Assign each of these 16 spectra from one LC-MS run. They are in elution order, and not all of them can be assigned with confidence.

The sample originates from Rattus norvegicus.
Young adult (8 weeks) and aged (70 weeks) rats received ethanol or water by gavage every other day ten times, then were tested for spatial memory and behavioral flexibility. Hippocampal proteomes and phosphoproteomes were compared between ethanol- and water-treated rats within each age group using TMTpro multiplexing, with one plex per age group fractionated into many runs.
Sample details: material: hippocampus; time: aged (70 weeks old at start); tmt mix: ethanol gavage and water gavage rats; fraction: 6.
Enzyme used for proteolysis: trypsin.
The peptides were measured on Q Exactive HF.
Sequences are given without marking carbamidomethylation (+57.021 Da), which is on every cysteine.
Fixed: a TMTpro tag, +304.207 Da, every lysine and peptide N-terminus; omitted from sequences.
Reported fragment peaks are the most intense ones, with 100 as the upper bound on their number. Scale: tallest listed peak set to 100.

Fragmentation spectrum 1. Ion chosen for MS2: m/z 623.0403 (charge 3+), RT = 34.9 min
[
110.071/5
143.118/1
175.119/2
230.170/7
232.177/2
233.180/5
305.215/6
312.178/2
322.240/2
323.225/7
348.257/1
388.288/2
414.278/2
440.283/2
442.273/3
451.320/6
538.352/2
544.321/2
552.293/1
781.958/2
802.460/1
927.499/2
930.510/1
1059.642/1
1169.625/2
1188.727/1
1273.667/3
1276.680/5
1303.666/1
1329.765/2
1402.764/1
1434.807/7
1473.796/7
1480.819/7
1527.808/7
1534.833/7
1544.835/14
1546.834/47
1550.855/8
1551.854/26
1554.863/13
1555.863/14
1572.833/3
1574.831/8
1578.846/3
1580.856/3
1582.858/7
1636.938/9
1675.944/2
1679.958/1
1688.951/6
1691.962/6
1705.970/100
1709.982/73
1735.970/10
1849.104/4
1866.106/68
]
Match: no confident match
Observed mass: 1866.099 Da

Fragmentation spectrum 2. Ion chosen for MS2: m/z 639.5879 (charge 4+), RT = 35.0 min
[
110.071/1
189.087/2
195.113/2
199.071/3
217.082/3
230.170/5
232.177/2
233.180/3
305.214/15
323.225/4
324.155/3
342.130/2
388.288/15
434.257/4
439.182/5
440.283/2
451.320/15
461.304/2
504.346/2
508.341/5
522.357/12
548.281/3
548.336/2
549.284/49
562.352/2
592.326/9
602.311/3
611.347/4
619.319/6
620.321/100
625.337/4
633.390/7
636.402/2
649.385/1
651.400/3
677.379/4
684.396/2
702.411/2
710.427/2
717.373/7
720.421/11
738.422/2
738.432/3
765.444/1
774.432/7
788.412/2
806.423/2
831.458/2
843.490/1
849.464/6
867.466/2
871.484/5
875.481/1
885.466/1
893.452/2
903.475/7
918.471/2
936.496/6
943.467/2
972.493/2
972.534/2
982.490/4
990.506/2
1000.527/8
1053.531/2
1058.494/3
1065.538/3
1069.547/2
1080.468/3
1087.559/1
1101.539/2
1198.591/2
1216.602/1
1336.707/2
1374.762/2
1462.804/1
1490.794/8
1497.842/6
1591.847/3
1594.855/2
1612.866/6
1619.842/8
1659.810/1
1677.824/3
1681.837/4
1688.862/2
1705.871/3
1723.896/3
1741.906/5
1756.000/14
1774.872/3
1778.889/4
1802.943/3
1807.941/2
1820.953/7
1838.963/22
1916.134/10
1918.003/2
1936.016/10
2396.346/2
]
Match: no peptide assigned
Observed mass: 2554.322 Da

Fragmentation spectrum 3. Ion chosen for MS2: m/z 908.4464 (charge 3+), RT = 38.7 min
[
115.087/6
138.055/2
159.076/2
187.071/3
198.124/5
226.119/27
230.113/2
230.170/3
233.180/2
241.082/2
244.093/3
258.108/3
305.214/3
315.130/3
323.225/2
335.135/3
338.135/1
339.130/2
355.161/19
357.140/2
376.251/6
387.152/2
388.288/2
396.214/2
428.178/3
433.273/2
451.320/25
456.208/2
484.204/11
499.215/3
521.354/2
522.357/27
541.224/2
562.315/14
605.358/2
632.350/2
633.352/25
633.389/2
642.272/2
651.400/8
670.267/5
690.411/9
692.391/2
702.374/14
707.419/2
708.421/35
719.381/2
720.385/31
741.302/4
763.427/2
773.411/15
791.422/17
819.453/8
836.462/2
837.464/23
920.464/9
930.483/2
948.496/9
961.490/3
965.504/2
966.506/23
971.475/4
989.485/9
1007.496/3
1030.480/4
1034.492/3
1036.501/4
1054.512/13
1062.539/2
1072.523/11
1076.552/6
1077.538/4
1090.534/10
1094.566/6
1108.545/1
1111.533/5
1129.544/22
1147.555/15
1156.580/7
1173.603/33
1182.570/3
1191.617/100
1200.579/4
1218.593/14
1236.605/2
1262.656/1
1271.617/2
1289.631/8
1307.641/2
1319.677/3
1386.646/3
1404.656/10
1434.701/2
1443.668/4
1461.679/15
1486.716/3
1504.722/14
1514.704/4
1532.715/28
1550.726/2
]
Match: unknown
Observed mass: 2722.317 Da

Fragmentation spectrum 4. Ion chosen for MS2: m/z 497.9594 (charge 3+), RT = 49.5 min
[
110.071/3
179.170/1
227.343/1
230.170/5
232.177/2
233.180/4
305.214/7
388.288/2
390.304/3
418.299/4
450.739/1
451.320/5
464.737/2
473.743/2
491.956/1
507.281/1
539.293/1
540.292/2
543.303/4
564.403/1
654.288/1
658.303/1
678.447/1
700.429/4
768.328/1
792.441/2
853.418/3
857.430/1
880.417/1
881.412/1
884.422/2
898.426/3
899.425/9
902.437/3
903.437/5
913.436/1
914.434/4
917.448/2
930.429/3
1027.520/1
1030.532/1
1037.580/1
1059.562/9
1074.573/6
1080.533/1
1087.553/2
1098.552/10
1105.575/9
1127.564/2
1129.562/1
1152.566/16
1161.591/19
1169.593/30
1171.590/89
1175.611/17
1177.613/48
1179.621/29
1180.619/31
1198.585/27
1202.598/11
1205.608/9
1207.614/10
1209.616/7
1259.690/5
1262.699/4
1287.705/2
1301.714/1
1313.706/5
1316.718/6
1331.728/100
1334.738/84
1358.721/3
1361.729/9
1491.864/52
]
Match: IGSTENLK, carrying a sodium ion in place of a proton (+21.982 Da) at an undetermined site 0.40
Observed mass: 1490.856 Da
Fragment matches:
| m/z | ion |
|---|---|
| 305.214 | cleaved tag |
| 390.304 | a1 |
| 418.299 | b1 |
| 451.320 | y1 |
| 491.956 | precursor-H2O^3 |
| 564.403 | y2 |
| 678.447 | y3 |
| 1074.573 | y7 |
| 1491.864 | precursor |

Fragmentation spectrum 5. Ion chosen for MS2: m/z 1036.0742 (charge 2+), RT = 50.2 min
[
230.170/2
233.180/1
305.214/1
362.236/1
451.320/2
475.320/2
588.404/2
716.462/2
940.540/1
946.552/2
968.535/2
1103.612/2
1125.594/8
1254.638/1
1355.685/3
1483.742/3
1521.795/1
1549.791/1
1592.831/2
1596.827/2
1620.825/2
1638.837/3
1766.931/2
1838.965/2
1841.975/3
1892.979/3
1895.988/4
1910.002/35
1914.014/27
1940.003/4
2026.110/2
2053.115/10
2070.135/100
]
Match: GLLQTEPQNNQAK with a sodium ion in place of a proton (+21.982 Da); the site is not settled 0.40
Observed mass: 2070.134 Da
Fragment matches:
| m/z | ion |
|---|---|
| 305.214 | cleaved tag |
| 362.236 | b1 |
| 451.320 | y1 |
| 475.320 | b2 |
| 588.404 | b3 |
| 716.462 | b4 |
| 940.540 | a6 |
| 968.535 | b6 |
| 1103.612 | y7 |
| 1254.638 | y8 |
| 1355.685 | y9 |
| 1483.742 | y10 |
| 1521.795 | a11 |
| 1549.791 | b11 |
| 1592.831 | a12 |
| 1596.827 | y11 |
| 1620.825 | b12 |

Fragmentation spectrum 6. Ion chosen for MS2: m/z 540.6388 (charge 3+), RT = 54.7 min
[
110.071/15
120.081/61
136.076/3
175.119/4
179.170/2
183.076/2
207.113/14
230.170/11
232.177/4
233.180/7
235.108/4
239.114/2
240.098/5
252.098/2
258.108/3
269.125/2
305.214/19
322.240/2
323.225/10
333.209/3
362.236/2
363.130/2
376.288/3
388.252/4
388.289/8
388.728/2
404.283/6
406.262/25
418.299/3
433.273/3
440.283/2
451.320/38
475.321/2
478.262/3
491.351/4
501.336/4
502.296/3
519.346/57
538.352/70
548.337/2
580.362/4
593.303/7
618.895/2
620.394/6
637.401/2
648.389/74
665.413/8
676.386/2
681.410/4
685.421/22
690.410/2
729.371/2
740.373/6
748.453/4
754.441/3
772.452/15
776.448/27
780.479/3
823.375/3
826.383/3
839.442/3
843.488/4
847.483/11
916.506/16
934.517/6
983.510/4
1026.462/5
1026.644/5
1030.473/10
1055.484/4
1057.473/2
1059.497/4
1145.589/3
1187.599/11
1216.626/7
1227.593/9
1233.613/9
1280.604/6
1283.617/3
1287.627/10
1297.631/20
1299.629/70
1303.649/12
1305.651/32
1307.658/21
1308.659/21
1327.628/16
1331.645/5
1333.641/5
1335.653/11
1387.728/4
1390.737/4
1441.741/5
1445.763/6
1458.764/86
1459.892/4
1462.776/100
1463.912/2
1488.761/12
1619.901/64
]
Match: no reliable match
Observed mass: 1618.895 Da

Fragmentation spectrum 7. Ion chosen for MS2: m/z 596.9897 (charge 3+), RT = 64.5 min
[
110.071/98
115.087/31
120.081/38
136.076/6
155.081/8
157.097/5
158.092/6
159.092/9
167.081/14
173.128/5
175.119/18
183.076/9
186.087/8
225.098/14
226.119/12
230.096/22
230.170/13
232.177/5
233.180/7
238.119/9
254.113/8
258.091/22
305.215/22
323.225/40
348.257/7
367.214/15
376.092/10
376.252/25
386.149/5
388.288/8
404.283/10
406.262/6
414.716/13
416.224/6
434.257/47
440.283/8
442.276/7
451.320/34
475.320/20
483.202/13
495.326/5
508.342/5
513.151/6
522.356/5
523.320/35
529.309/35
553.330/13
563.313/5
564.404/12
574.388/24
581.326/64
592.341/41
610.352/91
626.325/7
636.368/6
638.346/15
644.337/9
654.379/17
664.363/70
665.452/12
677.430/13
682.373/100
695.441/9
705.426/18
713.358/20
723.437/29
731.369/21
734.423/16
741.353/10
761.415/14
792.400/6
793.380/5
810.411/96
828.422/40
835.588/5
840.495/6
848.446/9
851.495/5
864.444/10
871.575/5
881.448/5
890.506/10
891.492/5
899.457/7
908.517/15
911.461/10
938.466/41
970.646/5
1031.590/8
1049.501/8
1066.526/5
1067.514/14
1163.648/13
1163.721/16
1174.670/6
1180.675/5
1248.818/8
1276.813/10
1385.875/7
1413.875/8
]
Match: unassigned
Observed mass: 1787.947 Da

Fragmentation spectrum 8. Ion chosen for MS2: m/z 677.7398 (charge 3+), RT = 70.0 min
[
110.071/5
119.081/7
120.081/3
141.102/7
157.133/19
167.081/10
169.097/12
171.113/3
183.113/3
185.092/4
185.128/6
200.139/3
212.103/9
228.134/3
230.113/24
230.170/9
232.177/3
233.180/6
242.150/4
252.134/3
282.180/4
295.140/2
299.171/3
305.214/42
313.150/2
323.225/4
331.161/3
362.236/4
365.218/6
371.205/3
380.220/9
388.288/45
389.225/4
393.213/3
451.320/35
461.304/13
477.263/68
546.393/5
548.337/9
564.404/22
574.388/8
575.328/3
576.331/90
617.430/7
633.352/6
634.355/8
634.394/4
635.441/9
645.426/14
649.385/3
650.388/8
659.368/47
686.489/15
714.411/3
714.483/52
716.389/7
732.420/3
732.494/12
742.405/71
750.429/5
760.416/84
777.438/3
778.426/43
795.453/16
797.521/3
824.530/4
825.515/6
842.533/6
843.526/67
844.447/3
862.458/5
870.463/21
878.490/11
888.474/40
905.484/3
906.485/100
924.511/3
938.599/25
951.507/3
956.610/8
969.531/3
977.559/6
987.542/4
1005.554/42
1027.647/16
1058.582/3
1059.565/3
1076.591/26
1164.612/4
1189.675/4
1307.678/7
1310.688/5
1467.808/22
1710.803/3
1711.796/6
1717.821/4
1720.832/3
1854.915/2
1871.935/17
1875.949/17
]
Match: unknown
Observed mass: 2030.198 Da

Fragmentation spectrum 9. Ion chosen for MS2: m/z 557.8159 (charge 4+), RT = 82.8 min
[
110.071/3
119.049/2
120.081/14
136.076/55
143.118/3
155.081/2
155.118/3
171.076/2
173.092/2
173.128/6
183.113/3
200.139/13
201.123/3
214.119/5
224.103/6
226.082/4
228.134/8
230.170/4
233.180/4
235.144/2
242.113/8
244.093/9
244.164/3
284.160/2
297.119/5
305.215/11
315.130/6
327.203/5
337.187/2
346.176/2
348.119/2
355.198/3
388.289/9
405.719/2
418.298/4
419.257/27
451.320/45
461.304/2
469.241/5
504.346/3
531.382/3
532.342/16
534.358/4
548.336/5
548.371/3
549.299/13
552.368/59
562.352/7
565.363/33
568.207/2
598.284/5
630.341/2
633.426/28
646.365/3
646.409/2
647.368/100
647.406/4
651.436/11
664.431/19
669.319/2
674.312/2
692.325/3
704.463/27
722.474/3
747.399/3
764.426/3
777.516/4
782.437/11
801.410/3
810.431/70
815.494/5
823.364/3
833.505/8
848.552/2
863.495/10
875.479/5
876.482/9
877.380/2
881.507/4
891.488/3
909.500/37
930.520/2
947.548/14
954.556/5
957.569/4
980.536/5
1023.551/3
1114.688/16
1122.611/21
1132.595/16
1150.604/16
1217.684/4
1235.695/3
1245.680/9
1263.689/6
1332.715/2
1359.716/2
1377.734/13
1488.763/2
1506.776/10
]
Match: NLDYVATSINE(-18.01)AVTK 0.65; else NLDYVAT(-18.01)SINEAVTK 0.15; else NLDYVATS(-18.01)INEAVTK 0.10
Localization is not certain.
Observed mass: 2227.234 Da
Fragment matches under the best match:
| m/z | ion |
|---|---|
| 136.076 | Imm-Y |
| 155.081 | int(AT-H2O) |
| 173.092 | int(AT) |
| 173.128 | int(SI-CO) |
| 183.113 | int(SI-H2O) |
| 200.139 | int(IN-CO) |
| 201.123 | int(SI) |
| 226.082 | int(NE(-18.01)) |
| 228.134 | int(IN) |
| 297.119 | int(NE(-18.01)A) |
| 305.215 | cleaved tag |
| 419.257 | b1 |
| 451.320 | y1 |
| 504.346 | a2 |
| 532.342 | b2 |
| 534.358 | y2-H2O |
| 552.368 | y2 |
| 630.341 | b3-NH3 |
| 633.426 | y3-H2O |
| 647.368 | b3 |
| 651.436 | y3 |
| 704.463 | y4-H2O |
| 722.474 | y4 |
| 782.437 | y12-H2O^2 |
| 810.431 | b4 |
| 815.494 | y5-H2O |
| 833.505 | y5 |
| 881.507 | a5 |
| 891.488 | b5-H2O |
| 909.500 | b5 |
| 930.520 | y6-NH3 |
| 947.548 | y6 |
| 980.536 | b6 |
| 1150.604 | b8-H2O |
| 1263.689 | b9-H2O |
| 1377.734 | b10-H2O |
| 1488.763 | b11-H2O |
| 1506.776 | b11 |

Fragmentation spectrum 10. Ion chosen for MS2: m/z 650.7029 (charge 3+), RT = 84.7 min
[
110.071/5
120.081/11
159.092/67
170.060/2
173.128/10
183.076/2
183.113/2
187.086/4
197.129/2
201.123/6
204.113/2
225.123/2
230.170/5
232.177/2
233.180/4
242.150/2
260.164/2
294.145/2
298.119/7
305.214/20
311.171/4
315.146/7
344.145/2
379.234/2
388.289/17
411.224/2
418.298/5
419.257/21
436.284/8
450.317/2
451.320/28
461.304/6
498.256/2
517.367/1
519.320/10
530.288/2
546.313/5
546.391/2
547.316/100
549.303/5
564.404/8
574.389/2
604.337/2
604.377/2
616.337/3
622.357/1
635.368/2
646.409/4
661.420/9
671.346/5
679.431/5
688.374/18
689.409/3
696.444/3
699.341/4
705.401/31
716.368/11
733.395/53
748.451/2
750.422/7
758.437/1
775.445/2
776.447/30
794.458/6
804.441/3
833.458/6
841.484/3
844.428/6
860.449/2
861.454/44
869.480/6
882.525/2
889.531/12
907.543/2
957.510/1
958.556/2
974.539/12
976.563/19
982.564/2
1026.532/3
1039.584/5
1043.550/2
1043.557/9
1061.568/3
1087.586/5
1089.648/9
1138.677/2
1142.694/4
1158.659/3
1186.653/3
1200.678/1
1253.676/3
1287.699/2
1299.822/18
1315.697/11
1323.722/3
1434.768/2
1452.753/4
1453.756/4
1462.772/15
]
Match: no peptide assigned
Observed mass: 1949.087 Da

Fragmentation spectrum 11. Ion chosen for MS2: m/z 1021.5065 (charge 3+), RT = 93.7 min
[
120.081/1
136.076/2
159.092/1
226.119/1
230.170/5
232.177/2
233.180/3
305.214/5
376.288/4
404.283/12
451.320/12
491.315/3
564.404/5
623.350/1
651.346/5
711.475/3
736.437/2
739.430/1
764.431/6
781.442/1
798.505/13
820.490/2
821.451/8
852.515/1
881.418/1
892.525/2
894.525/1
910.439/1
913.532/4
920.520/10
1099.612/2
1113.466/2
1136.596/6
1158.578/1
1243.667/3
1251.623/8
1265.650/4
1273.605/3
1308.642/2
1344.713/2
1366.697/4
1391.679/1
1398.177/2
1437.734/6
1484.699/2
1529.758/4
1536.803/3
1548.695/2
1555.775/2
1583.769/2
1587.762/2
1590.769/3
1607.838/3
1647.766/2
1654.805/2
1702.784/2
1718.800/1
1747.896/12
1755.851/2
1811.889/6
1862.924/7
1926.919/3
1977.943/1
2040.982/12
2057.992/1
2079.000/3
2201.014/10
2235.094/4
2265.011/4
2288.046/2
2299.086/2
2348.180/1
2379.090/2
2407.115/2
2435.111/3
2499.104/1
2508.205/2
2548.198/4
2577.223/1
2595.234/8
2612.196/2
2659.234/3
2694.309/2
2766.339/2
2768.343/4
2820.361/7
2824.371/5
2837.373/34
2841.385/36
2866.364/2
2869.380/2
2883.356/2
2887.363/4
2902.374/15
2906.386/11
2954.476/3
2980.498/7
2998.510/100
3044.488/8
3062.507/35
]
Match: no peptide assigned
Observed mass: 3061.498 Da

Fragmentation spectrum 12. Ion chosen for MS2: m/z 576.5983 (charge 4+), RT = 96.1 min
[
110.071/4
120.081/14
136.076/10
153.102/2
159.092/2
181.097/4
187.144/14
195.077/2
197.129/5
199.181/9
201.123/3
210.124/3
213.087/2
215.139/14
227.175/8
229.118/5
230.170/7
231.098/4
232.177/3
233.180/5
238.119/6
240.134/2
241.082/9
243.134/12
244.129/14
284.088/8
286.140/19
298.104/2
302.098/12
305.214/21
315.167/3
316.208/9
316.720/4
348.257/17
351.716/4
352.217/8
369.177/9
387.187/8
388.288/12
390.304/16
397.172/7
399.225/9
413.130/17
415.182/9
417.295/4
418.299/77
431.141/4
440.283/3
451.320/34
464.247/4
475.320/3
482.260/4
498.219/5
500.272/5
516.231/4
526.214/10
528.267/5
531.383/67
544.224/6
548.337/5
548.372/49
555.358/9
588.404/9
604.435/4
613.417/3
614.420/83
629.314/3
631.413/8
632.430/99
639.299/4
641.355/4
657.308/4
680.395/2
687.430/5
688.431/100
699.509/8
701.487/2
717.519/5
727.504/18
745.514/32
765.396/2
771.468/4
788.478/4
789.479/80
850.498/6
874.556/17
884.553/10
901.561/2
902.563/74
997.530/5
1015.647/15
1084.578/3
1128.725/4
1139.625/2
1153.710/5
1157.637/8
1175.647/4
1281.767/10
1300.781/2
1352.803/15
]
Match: IITLEEGDLILTGT(-18.01)PK 0.90
PTMs: dehydration on T14; Formula: C93[13C]14H181N19[15N]4O31; Observed mass: 2302.364 Da
Fragment matches:
| m/z | ion |
|---|---|
| 153.102 | int(T(-18.01)P-CO) |
| 181.097 | int(T(-18.01)P) |
| 187.144 | int(IT-CO) |
| 197.129 | int(IT-H2O) |
| 199.181 | int(LI-CO) |
| 201.123 | int(DL-CO) |
| 215.139 | int(IT) |
| 227.175 | int(LI) |
| 229.118 | int(DL) |
| 238.119 | int(GT(-18.01)P) |
| 243.134 | int(LE) |
| 284.088 | int(EGD-H2O) |
| 286.140 | int(GDL) |
| 302.098 | int(EGD) |
| 305.214 | cleaved tag |
| 316.208 | y3^2 |
| 390.304 | a1 |
| 399.225 | int(GDLI) |
| 415.182 | int(EGDL) |
| 418.299 | b1 |
| 431.141 | int(EEGD) |
| 451.320 | y1 |
| 531.383 | b2 |
| 548.372 | y2 |
| 604.435 | a3 |
| 614.420 | b3-H2O |
| 631.413 | y3 |
| 632.430 | b3 |
| 688.431 | y4 |
| 717.519 | a4 |
| 727.504 | b4-H2O |
| 745.514 | b4 |
| 771.468 | y5-H2O |
| 789.479 | y5 |
| 874.556 | b5 |
| 884.553 | y6-H2O |
| 902.563 | y6 |
| 1015.647 | y7 |
| 1128.725 | y8 |
| 1157.637 | b8-H2O |
| 1175.647 | b8 |
| 1300.781 | y10 |

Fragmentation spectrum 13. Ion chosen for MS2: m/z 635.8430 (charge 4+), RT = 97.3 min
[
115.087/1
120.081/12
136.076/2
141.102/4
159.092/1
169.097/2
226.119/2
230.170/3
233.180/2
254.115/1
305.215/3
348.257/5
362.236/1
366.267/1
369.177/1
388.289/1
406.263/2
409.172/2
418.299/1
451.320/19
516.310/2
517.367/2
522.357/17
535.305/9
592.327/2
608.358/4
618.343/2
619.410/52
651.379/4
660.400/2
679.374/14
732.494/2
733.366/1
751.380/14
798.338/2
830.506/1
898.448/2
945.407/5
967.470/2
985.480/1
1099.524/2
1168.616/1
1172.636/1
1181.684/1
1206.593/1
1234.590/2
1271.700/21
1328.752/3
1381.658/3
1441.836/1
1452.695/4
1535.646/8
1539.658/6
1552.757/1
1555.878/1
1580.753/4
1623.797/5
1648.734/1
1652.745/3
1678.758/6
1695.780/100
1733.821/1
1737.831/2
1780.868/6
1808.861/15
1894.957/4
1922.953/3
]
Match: no reliable match
Observed mass: 2539.343 Da

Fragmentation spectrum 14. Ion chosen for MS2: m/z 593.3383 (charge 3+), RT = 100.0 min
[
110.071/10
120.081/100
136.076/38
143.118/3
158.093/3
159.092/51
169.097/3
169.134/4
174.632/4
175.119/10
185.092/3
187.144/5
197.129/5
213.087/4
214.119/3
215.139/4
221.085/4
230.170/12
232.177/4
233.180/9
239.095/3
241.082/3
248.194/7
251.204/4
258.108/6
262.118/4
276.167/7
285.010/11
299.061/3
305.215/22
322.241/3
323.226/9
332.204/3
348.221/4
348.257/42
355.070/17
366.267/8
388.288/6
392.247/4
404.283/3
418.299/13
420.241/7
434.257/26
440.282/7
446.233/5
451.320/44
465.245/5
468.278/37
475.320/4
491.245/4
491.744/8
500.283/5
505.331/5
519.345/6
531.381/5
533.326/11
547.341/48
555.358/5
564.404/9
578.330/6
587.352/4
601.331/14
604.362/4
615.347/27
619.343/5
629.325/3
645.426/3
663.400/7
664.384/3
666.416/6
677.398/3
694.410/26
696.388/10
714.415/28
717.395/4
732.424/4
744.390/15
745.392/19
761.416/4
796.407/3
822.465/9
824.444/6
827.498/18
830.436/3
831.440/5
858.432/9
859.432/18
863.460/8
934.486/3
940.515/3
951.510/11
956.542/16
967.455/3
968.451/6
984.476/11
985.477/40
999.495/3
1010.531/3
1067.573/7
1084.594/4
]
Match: not identified
Observed mass: 1776.993 Da

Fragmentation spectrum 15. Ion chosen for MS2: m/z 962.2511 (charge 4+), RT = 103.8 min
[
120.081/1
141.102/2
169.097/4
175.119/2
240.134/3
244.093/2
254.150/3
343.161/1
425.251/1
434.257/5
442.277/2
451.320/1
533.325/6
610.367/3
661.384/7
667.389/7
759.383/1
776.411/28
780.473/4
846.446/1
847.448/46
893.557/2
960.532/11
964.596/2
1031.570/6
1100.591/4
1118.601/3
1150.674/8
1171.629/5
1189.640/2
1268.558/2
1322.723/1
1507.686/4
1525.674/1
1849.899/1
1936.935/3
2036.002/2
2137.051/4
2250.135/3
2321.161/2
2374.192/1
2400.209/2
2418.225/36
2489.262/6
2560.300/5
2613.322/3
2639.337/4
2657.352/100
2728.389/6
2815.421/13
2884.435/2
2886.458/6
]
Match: EVQDALASAPAAPALTVSCPTFGDWALLGPAPGLR + a sodium ion in place of a proton (+21.982 Da) (site open) 0.90
Observed mass: 3844.975 Da
Fragment matches:
| m/z | ion |
|---|---|
| 120.081 | Imm-F |
| 141.102 | int(AP-CO) |
| 169.097 | int(AP) |
| 175.119 | y1 |
| 240.134 | int(APA) |
| 244.093 | int(QD) |
| 343.161 | int(VQD) |
| 425.251 | y4-NH3 |
| 434.257 | b1 |
| 442.277 | y4 |
| 533.325 | b2 |
| 610.367 | y6 |
| 661.384 | b3 |
| 667.389 | y7 |
| 759.383 | b4-NH3 |
| 776.411 | b4 |
| 780.473 | y8 |
| 847.448 | b5 |
| 893.557 | y9 |
| 960.532 | b6 |
| 964.596 | y10 |
| 1031.570 | b7 |
| 1100.591 | b8-H2O |
| 1118.601 | b8 |
| 1150.674 | y11 |
| 1171.629 | b9-H2O |
| 1189.640 | b9 |
| 1849.899 | y17 |
| 1936.935 | y18 |
| 2036.002 | y19 |
| 2137.051 | y20 |
| 2250.135 | y21 |
| 2321.161 | y22 |
| 2400.209 | y23-H2O |
| 2418.225 | y23 |
| 2489.262 | y24 |
| 2560.300 | y25 |
| 2639.337 | y26-H2O |
| 2657.352 | y26 |
| 2728.389 | y27 |
| 2815.421 | y28 |
| 2886.458 | y29 |

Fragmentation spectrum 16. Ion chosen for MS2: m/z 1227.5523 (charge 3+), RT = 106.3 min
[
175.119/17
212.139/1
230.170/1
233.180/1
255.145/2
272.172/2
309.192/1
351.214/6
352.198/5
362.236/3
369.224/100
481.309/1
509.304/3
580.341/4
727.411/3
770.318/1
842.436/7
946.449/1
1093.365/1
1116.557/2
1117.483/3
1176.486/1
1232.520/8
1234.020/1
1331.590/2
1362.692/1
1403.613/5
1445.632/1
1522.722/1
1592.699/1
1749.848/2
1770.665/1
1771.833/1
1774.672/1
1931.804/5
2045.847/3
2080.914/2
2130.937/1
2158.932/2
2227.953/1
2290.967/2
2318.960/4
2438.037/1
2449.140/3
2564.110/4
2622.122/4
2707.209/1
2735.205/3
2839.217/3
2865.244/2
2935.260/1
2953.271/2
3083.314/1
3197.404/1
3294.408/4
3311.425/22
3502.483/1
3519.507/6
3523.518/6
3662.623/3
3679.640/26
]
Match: GFAFDCDDVNFTTDNLCFVGLMSMIDPPR + a sodium ion in place of a proton (+21.982 Da) (site open) 0.90
Observed mass: 3679.635 Da
Fragment matches:
| m/z | ion |
|---|---|
| 175.119 | y1 |
| 255.145 | y2-NH3 |
| 272.172 | y2 |
| 351.214 | y3-H2O |
| 352.198 | y3-NH3 |
| 362.236 | b1 |
| 369.224 | y3 |
| 481.309 | a2 |
| 509.304 | b2 |
| 580.341 | b3 |
| 727.411 | b4 |
| 842.436 | b5 |
| 946.449 | y8 |
| 1116.557 | y10 |
| 1232.520 | b8 |
| 1331.590 | b9 |
| 1362.692 | y12 |
| 1445.632 | b10 |
| 1522.722 | y13 |
| 1592.699 | b11 |
| 1749.848 | y15 |
| 1931.804 | b14 |
| 2045.847 | b15 |
| 2130.937 | a16 |
| 2158.932 | b16 |
| 2290.967 | a17 |
| 2318.960 | b17 |
| 2449.140 | y21 |
| 2622.122 | b20 |
| 2707.209 | a21 |
| 2735.205 | b21 |
| 2839.217 | y24 |
| 2935.260 | b23-H2O |
| 2953.271 | b23 |
| 3083.314 | y26-H2O |
| 3197.404 | b25 |
| 3294.408 | b26-H2O |